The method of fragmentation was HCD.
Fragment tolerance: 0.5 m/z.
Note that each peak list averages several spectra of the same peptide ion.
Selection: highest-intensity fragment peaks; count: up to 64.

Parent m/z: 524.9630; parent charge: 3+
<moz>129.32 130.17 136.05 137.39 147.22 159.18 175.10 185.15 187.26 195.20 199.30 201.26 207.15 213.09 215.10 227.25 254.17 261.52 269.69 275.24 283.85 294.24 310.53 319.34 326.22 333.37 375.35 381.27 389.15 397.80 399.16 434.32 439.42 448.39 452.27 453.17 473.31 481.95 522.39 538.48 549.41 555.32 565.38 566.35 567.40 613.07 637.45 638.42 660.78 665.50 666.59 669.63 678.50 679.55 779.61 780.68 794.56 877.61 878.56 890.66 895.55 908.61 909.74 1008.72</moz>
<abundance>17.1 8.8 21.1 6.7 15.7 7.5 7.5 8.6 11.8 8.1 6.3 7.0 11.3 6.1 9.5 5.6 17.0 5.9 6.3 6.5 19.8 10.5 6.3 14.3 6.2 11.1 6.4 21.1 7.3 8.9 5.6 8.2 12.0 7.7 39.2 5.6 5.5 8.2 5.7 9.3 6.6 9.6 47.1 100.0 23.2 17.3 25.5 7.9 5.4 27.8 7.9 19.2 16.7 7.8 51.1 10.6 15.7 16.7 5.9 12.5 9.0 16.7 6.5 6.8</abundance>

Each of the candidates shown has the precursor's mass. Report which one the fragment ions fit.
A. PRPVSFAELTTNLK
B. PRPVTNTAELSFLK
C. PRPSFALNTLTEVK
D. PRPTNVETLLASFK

Candidate D, PRPTNVETLLASFK.

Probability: 0.99
Matched peaks:
  566.35 b5
  779.61 y7
  565.38 y5
  452.27 y4
  665.50 b6
  637.45 a6
  567.40 b5 M+1
  381.27 y3
  283.85 b5^2+
  254.17 b2
  678.50 y6
  908.61 y8
  147.22 y1
  794.56 b7
  439.42 b8-18^2+
  333.37 b6^2+
  780.68 y7 M+1
  294.24 y2
  895.55 b8
  397.80 b7^2+
  434.32 b4-18 or y4-18
  666.59 b6 M+1
  679.55 y6 M+1
  448.39 b8^2+
  1008.72 b9
  549.41 b5-17
  909.74 y8 M+1
  453.17 y4 M+1